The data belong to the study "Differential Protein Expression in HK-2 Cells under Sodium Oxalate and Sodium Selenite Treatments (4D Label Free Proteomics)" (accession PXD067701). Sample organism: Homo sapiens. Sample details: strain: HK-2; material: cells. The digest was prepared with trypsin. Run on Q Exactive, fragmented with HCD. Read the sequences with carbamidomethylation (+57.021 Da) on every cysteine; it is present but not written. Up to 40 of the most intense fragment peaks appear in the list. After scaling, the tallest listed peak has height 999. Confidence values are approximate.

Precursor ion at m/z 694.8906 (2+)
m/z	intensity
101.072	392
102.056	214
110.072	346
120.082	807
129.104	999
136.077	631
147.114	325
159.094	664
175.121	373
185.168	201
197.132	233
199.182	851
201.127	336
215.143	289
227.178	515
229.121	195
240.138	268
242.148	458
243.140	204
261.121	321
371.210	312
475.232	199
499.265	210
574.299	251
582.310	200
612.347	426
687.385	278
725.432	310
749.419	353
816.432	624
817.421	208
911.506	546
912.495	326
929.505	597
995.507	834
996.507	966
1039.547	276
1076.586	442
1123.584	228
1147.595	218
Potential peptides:
  AGLAFIELVNEGR, very strong
Modifications: none
Elemental formula: C62H101N17O19
Intensity explained: 35%
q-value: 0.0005
Source protein: Lipopolysaccharide-responsive and beige-like anchor protein (LRBA, P50851)
Taxon: Homo sapiens
Measured neutral mass: 1387.767 Da
Specificity: one end was not made by the enzyme
Residues the ladder does not order: A1-L3, N10-G12
Annotated peaks:
immonium F 120.082
y7 816.432
y8 929.505
y8-H2O 911.506
b3 242.148
y9 1076.586
a2 101.072
y1 175.121
y8-NH3 912.495
y6 687.385
y5 574.299
y10 1147.595
immonium E 102.056
y4 475.232